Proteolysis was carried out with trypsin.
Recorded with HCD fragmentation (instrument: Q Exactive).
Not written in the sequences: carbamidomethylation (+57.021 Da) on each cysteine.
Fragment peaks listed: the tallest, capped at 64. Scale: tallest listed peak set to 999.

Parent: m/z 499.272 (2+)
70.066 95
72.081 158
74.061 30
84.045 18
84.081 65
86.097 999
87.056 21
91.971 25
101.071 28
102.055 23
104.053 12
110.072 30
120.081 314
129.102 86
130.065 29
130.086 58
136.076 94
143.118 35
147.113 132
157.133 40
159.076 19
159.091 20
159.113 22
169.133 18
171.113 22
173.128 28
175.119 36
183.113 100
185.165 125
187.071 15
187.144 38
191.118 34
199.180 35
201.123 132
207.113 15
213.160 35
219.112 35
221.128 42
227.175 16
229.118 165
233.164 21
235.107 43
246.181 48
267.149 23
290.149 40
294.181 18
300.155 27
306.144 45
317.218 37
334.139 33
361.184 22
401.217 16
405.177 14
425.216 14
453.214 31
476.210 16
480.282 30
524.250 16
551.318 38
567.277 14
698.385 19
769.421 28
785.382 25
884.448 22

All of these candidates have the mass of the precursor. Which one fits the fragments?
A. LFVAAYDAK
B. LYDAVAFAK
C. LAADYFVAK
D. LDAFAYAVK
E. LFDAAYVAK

Candidate D. Tally of matched b and y ions: 3 for A, 2 for B, 3 for C, 10 for D and 5 for E.

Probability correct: 99%
Fragment assignments: 72.081 [imm V] | 84.081 [imm K-NH3] | 86.097 [imm L/I] | 120.081 [imm F] | 129.102 [y_1-H2O] | 130.086 [y_1-NH3] | 136.076 [imm Y] | 143.118 [internal AV-CO] | 147.113 [y_1] | 159.076 [internal DA-CO] | 171.113 [internal AV] | 187.071 [internal DA] | 191.118 [internal AF-CO] | 201.123 [a_2] | 207.113 [internal AY-CO] | 219.112 [internal AF] | 229.118 [b_2] | 235.107 [internal AY] | 246.181 [y_2] | 290.149 [internal AFA] | 300.155 [b_3] | 306.144 [internal AYA] | 317.218 [y_3] | 334.139 [internal DAF] | 405.177 [internal DAFA] | 453.214 [internal AFAY] | 480.282 [y_4] | 551.318 [y_5] | 698.385 [y_6] | 769.421 [y_7] | 884.448 [y_8]